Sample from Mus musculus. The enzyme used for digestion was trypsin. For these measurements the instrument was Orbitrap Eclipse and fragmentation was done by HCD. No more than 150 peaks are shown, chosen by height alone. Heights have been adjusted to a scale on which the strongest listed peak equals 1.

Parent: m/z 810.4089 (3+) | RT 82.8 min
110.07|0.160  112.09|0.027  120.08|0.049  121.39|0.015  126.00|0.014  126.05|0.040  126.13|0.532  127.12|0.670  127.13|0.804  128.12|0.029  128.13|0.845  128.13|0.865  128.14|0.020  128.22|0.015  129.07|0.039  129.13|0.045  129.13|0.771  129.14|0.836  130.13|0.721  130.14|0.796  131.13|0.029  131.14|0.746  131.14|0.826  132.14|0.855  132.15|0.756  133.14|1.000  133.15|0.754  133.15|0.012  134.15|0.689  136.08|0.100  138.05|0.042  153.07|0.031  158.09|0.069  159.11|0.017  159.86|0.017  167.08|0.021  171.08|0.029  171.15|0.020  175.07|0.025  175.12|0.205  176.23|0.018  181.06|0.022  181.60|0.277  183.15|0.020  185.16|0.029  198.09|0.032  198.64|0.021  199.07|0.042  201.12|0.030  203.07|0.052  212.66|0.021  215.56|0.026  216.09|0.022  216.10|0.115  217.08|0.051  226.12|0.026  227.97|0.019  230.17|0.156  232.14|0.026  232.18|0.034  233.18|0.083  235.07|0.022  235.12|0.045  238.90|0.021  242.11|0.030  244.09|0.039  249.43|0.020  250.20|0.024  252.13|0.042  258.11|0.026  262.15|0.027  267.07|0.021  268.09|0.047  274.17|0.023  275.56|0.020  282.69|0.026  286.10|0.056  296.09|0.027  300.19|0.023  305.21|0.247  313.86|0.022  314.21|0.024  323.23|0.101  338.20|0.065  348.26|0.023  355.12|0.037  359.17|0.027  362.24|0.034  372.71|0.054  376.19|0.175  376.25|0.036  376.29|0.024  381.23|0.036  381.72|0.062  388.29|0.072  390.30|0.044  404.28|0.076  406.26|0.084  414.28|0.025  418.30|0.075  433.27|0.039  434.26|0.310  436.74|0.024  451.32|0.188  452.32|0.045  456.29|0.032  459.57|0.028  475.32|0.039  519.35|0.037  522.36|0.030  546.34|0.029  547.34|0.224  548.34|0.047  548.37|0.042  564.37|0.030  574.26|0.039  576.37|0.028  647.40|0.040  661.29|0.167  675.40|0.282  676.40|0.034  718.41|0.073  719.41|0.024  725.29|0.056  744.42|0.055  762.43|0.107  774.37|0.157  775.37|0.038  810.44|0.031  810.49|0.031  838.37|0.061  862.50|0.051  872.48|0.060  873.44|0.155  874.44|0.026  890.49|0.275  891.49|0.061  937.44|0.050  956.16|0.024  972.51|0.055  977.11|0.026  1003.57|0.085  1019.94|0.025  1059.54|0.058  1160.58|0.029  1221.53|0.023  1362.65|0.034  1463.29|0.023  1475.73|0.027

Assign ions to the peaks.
{"175.12": "y1", "262.15": "y2", "376.19": "y3", "725.29": "y6", "838.37": "y7", "937.44": "y8", "434.26": "b1", "547.34": "b2", "675.40": "b3", "762.43": "b4", "890.49": "b5", "1003.57": "b6", "158.09": "y1-NH3", "359.17": "y3-NH3", "574.26": "y5-CH4SO", "661.29": "y6-CH4SO", "774.37": "y7-CH4SO", "873.44": "y8-CH4SO", "972.51": "y9-CH4SO", "1059.54": "y10-CH4SO", "1160.58": "y11-CH4SO", "1362.65": "y13-CH4SO", "1475.73": "y14-CH4SO", "744.42": "b4-H2O", "872.48": "b5-H2O", "406.26": "a1", "519.35": "a2", "647.40": "a3", "862.50": "a5", "300.19": "internal VLS", "112.09": "imm R-NH3", "305.21": "intact tag", "126.13": "tag reporter", "127.12": "tag reporter", "127.13": "tag reporter", "128.12": "tag reporter", "128.13": "tag reporter", "128.13": "tag reporter", "128.14": "tag reporter", "129.13": "tag reporter", "129.13": "tag reporter", "129.14": "tag reporter", "130.13": "tag reporter", "130.14": "tag reporter", "131.13": "tag reporter", "131.14": "tag reporter", "131.14": "tag reporter", "132.14": "tag reporter", "132.15": "tag reporter", "133.14": "tag reporter", "133.15": "tag reporter", "133.15": "tag reporter", "134.15": "tag reporter", "548.34": "b2 13C", "676.40": "b3 13C", "775.37": "y7-CH4SO 13C", "874.44": "y8-CH4SO 13C", "891.49": "b5 13C"}

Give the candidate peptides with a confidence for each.
#1 [TMTpro]-ELQSQISDTSVVLSM[Oxidation]DNSR (very high, 99%)

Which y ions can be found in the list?
y1, y2, y3, y6, y7 and y8.

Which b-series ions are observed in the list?
b1, b2, b3, b4, b5 and b6.